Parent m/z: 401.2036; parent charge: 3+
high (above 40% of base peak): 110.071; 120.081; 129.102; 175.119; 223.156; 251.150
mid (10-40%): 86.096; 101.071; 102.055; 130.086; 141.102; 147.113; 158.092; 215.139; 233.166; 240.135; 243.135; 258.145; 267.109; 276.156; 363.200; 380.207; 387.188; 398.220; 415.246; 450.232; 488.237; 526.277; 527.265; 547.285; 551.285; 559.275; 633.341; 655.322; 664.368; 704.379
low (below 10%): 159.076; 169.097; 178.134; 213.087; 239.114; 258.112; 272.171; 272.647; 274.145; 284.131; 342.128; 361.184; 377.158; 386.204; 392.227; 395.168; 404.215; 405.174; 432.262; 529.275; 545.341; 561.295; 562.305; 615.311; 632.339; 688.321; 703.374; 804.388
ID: FIHEQPSSTR (very strong)
Formula: C52H80N16O17
Calculated monoisotopic mass: 1200.5887 Da
Bond coverage: 6 of 9
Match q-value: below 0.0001
Protein match: CorA family Mg2+ transporter protein (TGME49_305190, S8EYG0)
Organism: Toxoplasma gondii
Measured neutral mass: 1200.589 Da
Order taken from the database: F1-H3, S8-T9
Labelled peaks:
- 86.10: immonium L/I
- 101.07: immonium Q
- 102.06: immonium E
- 110.07: immonium H
- 120.08: immonium F
- 158.09: y1-17
- 175.12: y1
- 233.17: a2
- 274.15: y5(2+)
- 363.20: y3
- 377.16: HEQ-18 internal
- 380.21: b3-18
- 395.17: HEQ internal
- 398.22: b3
- 450.23: y4
- 527.27: b4
- 529.28: y5-18
- 547.29: y5
- 655.32: b5
- 804.39: y7

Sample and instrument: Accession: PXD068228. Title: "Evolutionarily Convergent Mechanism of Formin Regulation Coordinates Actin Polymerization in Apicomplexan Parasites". Material from Toxoplasma gondii ME49 was analysed. Experimental condition: strain: ME49; extract: in-gel tryptic digest. Protease for the digest: trypsin. Analysis was carried out on Orbitrap Eclipse.